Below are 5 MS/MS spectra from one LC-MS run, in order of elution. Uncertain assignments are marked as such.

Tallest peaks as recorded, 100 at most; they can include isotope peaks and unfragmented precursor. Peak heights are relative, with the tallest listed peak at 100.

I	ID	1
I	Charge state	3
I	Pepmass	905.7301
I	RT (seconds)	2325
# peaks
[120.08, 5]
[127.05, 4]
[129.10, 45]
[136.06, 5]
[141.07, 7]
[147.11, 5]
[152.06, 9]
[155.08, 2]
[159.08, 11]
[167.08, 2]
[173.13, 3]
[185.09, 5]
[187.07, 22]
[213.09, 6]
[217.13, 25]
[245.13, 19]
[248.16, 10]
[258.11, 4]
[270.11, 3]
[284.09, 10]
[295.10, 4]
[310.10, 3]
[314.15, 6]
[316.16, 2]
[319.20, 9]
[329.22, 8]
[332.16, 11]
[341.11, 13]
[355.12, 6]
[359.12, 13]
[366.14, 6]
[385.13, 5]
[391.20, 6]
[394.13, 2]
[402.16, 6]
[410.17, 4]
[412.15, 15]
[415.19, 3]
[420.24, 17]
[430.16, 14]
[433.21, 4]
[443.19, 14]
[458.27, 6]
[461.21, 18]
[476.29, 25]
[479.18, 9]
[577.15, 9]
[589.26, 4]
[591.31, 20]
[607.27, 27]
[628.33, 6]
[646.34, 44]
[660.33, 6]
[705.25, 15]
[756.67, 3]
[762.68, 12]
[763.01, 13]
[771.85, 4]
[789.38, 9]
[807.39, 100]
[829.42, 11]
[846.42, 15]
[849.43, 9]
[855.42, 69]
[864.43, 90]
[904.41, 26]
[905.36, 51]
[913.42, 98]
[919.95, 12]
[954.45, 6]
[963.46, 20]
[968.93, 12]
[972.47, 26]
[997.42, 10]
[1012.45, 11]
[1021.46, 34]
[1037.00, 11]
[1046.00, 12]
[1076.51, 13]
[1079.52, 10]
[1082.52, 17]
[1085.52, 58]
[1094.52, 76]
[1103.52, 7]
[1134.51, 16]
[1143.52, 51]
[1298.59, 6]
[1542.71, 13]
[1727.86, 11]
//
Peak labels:
147.11: y1 +K
248.16: y2 +T
319.20: y3 +A
420.24: y4 +T
646.34: y6 +PE
997.42: y9 +PSS[+79.9663]
913.42: y17 2+
1021.46: y19 2+ +SE
1143.52: y21 2+ +PF
187.07: b2 +GE
359.12: b4 +GD
430.16: b5 +A
129.10: y1-H2O
628.33: y6-H2O
1727.86: y17-H3PO4
864.43: y17-H3PO4 2+
968.93: y18-H2O 2+
972.47: y19-H3PO4 2+
1012.45: y19-H2O 2+
1046.00: y20-H3PO4 2+
1094.52: y21-H3PO4 2+
1134.51: y21-H2O 2+
341.11: b4-H2O
412.15: b5-H2O
159.08: a2
402.16: a5
155.08: internal PG
167.08: internal PS-H2O
185.09: internal PS
217.13: internal PF-CO
245.13: internal PF
314.15: internal PFS-H2O
316.16: internal APF
332.16: internal PFS
461.21: internal PFSE
120.08: F immonium
Top hit: GEGDAPFSEPGTTSTQRPSS[+79.9663]PETATK 75%; alternatively GEGDAPFSEPGTTSTQRPS[+79.9663]SPETATK 10%
Protein match: Serine/arginine repetitive matrix protein 2 (SRRM2, Q9UQ35); Protein's organism: Homo sapiens

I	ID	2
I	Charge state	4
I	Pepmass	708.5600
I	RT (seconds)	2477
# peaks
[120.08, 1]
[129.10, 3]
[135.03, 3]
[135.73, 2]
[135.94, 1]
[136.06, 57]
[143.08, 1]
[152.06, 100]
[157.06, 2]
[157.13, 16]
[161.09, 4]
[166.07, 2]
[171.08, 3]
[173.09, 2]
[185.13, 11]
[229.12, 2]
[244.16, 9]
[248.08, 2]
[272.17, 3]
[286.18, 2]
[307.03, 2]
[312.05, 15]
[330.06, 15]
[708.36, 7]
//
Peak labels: none made
Top hit: none found

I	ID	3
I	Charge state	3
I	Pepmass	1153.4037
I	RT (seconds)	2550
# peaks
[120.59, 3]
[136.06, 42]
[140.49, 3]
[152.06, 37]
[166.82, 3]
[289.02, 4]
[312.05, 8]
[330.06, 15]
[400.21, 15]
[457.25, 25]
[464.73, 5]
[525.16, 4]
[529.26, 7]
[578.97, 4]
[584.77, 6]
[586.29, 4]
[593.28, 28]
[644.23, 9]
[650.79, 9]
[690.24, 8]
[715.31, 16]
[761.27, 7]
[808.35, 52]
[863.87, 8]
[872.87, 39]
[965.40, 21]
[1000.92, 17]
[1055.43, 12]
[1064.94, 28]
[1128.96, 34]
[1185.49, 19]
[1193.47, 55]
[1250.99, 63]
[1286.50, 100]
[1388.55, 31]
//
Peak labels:
457.25: y5
586.29: y6 +E
400.21: y8 2+ +GR
464.73: y9 2+ +E
593.28: y11 2+ +QE
650.79: y12 2+ +D
715.31: y13 2+ +E
808.35: y15 2+ +GE
872.87: y16 2+ +E
584.77: y11-NH3 2+
863.87: y16-H2O 2+
1064.94: y20-H3PO4 2+
690.24: b7-H3PO4
761.27: b8-H3PO4
Top hit: DGES[+79.9663]DGFADEEES[+79.9663]GEEGEEDQEEGREPGAGR 90%
Mass error: -0.2 ppm; Share of listed intensity explained: 34%; Backbone bonds with an ion: 9 of 30; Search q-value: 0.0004; Protein match: Nestin (NES, P48681); Protein's organism: Homo sapiens

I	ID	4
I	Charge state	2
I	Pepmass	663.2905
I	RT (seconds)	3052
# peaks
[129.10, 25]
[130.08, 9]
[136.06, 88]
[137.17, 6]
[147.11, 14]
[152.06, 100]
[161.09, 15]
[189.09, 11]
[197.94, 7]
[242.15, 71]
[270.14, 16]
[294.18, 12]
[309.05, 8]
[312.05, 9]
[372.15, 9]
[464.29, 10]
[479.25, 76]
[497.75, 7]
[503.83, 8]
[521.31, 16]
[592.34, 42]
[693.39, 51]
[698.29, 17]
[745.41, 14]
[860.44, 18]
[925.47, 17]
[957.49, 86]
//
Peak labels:
147.11: y1 +K
294.18: y2 +F
464.29: y4 +GL
521.31: y5 +G
592.34: y6 +A
693.39: y7 +T
189.09: b2 +TS
129.10: y1-H2O
130.08: y1-NH3
925.47: y9-H3PO4
372.15: b4-H3PO4
161.09: a2
Top hit: TSNS[+79.9663]YTAGGLFK 95%
Mass error: -2.7 ppm; Share of listed intensity explained: 30%; Backbone bonds with an ion: 7 of 11; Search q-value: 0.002; Protein match: FERM domain-containing protein 4A (FRMD4A, Q9P2Q2); Protein's organism: Homo sapiens

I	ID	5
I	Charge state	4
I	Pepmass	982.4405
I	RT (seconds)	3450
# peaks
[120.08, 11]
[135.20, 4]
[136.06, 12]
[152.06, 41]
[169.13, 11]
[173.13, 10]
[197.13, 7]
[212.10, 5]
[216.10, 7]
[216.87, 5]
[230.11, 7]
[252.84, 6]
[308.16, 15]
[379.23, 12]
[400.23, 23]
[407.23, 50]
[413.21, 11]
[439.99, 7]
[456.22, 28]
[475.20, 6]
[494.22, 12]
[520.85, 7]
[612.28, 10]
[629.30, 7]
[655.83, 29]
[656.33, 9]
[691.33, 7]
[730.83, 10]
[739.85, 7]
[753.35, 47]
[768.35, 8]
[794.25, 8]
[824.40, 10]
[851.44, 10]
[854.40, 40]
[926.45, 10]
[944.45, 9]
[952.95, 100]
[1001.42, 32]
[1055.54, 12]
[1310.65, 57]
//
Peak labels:
400.23: y4
851.44: y9
1055.54: y11 +GF
1310.65: y14 +PSA
655.83: y14 2+
926.45: y19 2+
629.30: b7-H3PO4
216.10: internal SAG
120.08: F immonium
656.33: y14 2+ isotope
Top hit: AAFGT[+79.9663]QAPDPGSTES[+79.9663]LQEKPMEIAPSAGFGGSLHPGAR 15%; alternatively AAFGT[+79.9663]QAPDPGS[+79.9663]TESLQEKPMEIAPSAGFGGSLHPGAR 15%; alternatively AAFGT[+79.9663]QAPDPGST[+79.9663]ESLQEKPMEIAPSAGFGGSLHPGAR 10%; alternatively AAFGTQAPDPGS[+79.9663]TES[+79.9663]LQEKPMEIAPSAGFGGSLHPGAR 10%

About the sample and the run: Origin (species): Homo sapiens. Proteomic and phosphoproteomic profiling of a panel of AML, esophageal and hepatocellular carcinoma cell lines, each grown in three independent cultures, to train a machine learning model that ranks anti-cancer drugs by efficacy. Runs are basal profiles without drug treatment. Conditions of this sample: material: cancer cell line. Proteins were digested with trypsin. Instrument = Q Exactive Plus.